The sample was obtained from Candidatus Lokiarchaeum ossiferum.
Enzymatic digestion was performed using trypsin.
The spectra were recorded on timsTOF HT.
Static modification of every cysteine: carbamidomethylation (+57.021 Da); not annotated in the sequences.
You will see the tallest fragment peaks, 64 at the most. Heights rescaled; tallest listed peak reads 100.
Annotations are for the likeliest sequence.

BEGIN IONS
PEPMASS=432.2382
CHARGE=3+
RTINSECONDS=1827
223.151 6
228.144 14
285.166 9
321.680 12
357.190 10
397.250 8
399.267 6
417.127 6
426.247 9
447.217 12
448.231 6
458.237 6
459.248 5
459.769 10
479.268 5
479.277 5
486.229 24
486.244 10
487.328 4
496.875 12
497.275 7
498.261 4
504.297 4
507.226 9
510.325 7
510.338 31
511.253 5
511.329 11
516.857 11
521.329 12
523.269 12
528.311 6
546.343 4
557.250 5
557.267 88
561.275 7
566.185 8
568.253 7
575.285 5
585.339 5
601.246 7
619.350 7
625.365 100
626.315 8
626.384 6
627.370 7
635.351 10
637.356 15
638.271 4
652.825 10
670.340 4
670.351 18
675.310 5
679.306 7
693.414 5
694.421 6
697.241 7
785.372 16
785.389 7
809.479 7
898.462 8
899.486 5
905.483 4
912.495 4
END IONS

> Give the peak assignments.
{"397.250": "y3+", "510.338": "y4+", "625.365": "y5+", "809.479": "y7+", "228.144": "b2+", "357.190": "b3+", "486.229": "b4+", "557.267": "b5+", "670.351": "b6+", "785.372": "b7+", "898.462": "b8+", "497.275": "b9-H2O++", "458.237": "a4+"}

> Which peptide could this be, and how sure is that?
AREEAIDLLHK - 99%

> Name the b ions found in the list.
b2, b3, b4, b5, b6, b7 and b8.

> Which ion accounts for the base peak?
That's y5+ at m/z 625.365, in other words the last 5 residues (DLLHK), charge 1+.

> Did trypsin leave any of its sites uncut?
The count is 1, after R2.